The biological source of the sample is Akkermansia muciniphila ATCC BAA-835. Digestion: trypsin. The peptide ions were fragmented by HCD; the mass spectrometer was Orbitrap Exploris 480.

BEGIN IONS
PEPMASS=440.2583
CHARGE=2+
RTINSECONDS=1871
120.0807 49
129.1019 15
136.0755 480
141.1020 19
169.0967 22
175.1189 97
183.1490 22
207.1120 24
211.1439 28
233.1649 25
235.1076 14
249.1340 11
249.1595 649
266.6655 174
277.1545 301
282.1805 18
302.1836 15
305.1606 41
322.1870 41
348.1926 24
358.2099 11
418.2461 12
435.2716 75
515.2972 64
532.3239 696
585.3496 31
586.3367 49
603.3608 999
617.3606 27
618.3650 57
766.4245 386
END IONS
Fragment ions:
y1 +R: 175.1189
y2 +F: 322.1870
y3 +L: 435.2716
y4 +P: 532.3239
y4++: 266.6655
y5 +A: 603.3608
y5++: 302.1836
y6 +Y: 766.4245
b2 +LY: 277.1545
b3 +A: 348.1926
y2-NH3: 305.1606
y3-NH3: 418.2461
y4-NH3: 515.2972
y5-NH3: 586.3367
a2: 249.1595
int. AP-CO: 141.1020
int. AP: 169.0967
int. PL-CO: 183.1490
int. YA-CO: 207.1120
int. PL: 211.1439
int. YA: 235.1076
int. APL: 282.1805
int. PLF: 358.2099
imm(F): 120.0807
imm(Y): 136.0755
Candidate peptides:
1. LYAPLFR - 0.99
Calculated mass: 878.5014 Da
Mass error: +0.7 ppm
Explained intensity: 96%
Bond coverage: 6 of 6
Protein: Alpha-2-macroglobulin domain protein (Amuc_1565, B2ULJ9)
Residues: 784-790
Protein's organism: Akkermansia muciniphila
Precursor neutral mass: 878.502 Da